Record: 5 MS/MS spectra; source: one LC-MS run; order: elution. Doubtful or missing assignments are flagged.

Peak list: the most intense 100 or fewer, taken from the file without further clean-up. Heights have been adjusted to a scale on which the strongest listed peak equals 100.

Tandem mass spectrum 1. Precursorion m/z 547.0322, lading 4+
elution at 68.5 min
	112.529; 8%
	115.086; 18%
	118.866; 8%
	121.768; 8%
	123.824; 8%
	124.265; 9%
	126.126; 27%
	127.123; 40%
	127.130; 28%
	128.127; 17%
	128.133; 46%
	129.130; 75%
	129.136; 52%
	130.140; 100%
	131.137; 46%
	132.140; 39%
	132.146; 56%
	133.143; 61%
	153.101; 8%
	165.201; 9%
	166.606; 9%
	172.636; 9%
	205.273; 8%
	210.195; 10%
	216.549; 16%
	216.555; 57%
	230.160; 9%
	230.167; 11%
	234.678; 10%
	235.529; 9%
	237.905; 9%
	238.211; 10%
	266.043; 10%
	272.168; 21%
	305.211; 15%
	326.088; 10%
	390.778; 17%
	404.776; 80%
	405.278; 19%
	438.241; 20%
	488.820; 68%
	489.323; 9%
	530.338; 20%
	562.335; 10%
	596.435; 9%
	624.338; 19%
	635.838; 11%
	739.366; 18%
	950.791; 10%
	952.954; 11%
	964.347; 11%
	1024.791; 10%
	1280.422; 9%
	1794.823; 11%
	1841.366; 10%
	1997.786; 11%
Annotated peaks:
126.126,tag reporter
127.123,tag reporter
127.130,tag reporter
128.127,tag reporter
128.133,tag reporter
129.130,tag reporter
129.136,tag reporter
130.140,tag reporter
131.137,tag reporter
132.140,tag reporter
132.146,tag reporter
133.143,tag reporter
272.168,y2
404.776,b2++
405.278,b2++ iso1
438.241,y4-H3PO4
488.820,b4++
489.323,b4++ iso1
562.335,b5++
624.338,y6-H3PO4
739.366,y7-H3PO4
Candidate: [+304.2071]-AK[+304.2071]PAM[+15.9949]PQDSVPS[+79.9663]PR
Certainty: fairly high

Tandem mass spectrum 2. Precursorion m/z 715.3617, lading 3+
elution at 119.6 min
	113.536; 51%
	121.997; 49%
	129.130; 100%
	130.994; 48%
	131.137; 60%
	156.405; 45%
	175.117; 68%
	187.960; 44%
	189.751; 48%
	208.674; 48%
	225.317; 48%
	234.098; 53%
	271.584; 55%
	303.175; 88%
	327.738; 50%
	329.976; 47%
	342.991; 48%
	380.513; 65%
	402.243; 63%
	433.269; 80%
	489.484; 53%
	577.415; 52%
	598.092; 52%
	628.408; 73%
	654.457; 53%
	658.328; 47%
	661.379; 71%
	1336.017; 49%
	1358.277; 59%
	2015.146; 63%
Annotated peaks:
129.130,tag reporter
131.137,tag reporter
175.117,y1
303.175,y2
402.243,y3
433.269,b1
628.408,y5
661.379,b3
Candidate: [+304.2071]-QIDS[+79.9663]GSNLTTDLIVQR
Certainty: very low
Next best: [+304.2071]-QIDSGS[+79.9663]NLTTDLIVQR, very low; [+304.2071]-QIDSGSNLTT[+79.9663]DLIVQR, very low; [+304.2071]-QIDSGSNLT[+79.9663]TDLIVQR, very low

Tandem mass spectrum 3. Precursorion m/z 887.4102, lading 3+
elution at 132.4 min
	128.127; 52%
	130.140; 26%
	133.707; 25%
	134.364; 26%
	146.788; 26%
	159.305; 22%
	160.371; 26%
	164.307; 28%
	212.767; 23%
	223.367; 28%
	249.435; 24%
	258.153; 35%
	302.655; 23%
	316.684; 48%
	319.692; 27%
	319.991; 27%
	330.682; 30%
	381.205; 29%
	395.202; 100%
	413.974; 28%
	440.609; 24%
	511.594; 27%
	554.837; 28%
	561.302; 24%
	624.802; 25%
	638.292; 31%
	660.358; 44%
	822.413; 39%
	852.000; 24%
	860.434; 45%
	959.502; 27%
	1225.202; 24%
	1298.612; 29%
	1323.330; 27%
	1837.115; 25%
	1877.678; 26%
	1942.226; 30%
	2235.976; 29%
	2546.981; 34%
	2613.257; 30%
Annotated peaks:
128.127,tag reporter
130.140,tag reporter
624.802,y10++
660.358,b5-H3PO4
860.434,b7-H3PO4
959.502,b8-H3PO4
1298.612,b10
Candidate: [+304.2071]-GTGS[+79.9663]AEAVLQNAYQAIHNEM[+15.9949]R
Certainty: low
Next best: [+304.2071]-GT[+79.9663]GSAEAVLQNAYQAIHNEM[+15.9949]R, very low

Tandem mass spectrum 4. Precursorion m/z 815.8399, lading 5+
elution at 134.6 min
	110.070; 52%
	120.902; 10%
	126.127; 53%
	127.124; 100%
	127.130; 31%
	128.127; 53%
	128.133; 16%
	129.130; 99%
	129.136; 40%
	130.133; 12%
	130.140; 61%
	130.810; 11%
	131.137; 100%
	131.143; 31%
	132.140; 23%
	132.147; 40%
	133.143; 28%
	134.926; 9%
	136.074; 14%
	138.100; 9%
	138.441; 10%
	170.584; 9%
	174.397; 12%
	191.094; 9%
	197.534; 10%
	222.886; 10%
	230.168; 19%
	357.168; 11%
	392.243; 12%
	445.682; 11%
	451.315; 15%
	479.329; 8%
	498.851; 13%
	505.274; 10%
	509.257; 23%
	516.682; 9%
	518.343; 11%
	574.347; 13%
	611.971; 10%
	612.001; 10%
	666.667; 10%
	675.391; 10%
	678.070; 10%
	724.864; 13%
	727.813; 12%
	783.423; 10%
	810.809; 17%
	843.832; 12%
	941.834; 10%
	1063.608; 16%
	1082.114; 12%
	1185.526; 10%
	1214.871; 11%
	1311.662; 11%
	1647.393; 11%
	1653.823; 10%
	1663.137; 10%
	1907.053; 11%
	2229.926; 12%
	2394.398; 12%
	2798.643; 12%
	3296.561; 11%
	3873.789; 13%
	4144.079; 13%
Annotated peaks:
110.070,imm H
126.127,tag reporter
127.124,tag reporter
127.130,tag reporter
128.127,tag reporter
128.133,tag reporter
129.130,tag reporter
129.136,tag reporter
130.133,tag reporter
130.140,tag reporter
131.137,tag reporter
131.143,tag reporter
132.140,tag reporter
132.147,tag reporter
133.143,tag reporter
136.074,imm Y
392.243,b1
451.315,y1
498.851,y3++
574.347,b3-H3PO4
675.391,b4-H3PO4
678.070,y10+++
724.864,b11-H3PO4++
810.809,y14+++
843.832,y15+++
1311.662,b10-H3PO4
Candidate: [+304.2071]-SLS[+79.9663]TSGESLYHVLGLDK[+304.2071]NATSDDIK[+304.2071]K[+304.2071]
Certainty: medium
Next best: [+304.2071]-SLSTS[+79.9663]GESLYHVLGLDK[+304.2071]NATSDDIK[+304.2071]K[+304.2071], very low; [+304.2071]-SLST[+79.9663]SGESLYHVLGLDK[+304.2071]NATSDDIK[+304.2071]K[+304.2071], very low

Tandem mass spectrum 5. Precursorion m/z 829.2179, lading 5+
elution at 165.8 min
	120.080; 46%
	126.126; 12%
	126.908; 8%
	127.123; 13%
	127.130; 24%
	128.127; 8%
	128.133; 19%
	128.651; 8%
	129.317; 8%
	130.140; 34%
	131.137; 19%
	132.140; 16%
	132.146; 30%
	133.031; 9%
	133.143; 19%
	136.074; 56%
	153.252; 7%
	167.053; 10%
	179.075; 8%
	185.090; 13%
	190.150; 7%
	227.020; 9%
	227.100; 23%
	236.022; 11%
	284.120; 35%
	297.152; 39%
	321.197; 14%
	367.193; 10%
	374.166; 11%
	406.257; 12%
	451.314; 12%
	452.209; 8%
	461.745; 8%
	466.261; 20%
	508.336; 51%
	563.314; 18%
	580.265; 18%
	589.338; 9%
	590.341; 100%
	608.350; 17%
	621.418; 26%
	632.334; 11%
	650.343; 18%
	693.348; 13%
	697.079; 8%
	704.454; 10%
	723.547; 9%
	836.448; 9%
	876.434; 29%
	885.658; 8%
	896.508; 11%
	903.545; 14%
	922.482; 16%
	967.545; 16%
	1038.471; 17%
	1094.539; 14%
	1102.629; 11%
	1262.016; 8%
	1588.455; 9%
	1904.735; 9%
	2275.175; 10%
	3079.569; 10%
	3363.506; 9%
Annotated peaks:
120.080,imm F
126.126,tag reporter
127.123,tag reporter
127.130,tag reporter
128.127,tag reporter
128.133,tag reporter
130.140,tag reporter
131.137,tag reporter
132.140,tag reporter
132.146,tag reporter
133.143,tag reporter
136.074,imm Y
185.090,internal PS
227.100,internal PE
284.120,internal PAD
297.152,internal PAQ
367.193,internal PPTA
374.166,internal PEF
406.257,b1
451.314,y1
452.209,internal PADPA
466.261,internal PPTAV
508.336,y2
563.314,internal PPPTAV
580.265,internal PADPAQ
590.341,b3-H2O
608.350,b3
621.418,y3
704.454,y4-CH4SO
896.508,y5
903.545,y6-CH4SO
967.545,y6
1038.471,b7-H2O
Candidate: [+304.2071]-TTTPPSS[+79.9663]PPPTAVSPEFAYVPADPAQLAAQM[+15.9949]LGK[+304.2071]
Certainty: low
Next best: [+304.2071]-TTTPPS[+79.9663]SPPPTAVSPEFAYVPADPAQLAAQM[+15.9949]LGK[+304.2071], very low

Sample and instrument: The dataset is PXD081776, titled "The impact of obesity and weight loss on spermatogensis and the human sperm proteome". The sample analysed here came from Homo sapiens. Obese participants were followed before and 3 and 6 months after bariatric surgery, and compared with normal-weight controls. Sperm and seminal fluid proteomes and phosphoproteomes were measured with TMT labelling. Proteins were proteolysed with trypsin. Instrument: Q Exactive; fragmentation: HCD.